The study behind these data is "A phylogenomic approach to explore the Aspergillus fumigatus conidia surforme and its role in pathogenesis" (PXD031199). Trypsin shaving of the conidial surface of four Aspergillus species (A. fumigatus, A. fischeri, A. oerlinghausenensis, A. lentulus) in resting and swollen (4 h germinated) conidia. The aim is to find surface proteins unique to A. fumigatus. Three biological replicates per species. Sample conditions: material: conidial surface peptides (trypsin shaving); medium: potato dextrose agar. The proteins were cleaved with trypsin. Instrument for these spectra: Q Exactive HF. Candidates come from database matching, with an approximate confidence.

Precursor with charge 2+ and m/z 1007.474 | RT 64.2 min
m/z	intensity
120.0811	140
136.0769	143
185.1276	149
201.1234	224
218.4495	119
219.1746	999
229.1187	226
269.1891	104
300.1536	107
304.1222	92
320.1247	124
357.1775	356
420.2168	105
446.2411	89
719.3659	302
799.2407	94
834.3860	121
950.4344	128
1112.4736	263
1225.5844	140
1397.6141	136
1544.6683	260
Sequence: DLAGLFGDLYDDGELSTGR
Estimated probability: 0.99
Molecular formula: C87H132N22O33 | Cleavages seen: 10 of 18 | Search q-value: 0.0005 | Source protein: Lipase, putative (AFUA_5G14150, Q4WW22) | Stretches of unproven order: D1-L2, G7-D8, Y10-D11, G13-L15, S16-R19
Marked peaks: 420.2168 -> y4; 719.3659 -> y7; 834.3860 -> y8; 1112.4736 -> y10; 1225.5844 -> y11; 1397.6141 -> y13; 1544.6683 -> y14; 229.1187 -> b2; 300.1536 -> b3; 357.1775 -> b4; 201.1234 -> a2; 185.1276 -> internal LA; 320.1247 -> internal FGD; 120.0811 -> imm(F); 136.0769 -> imm(Y)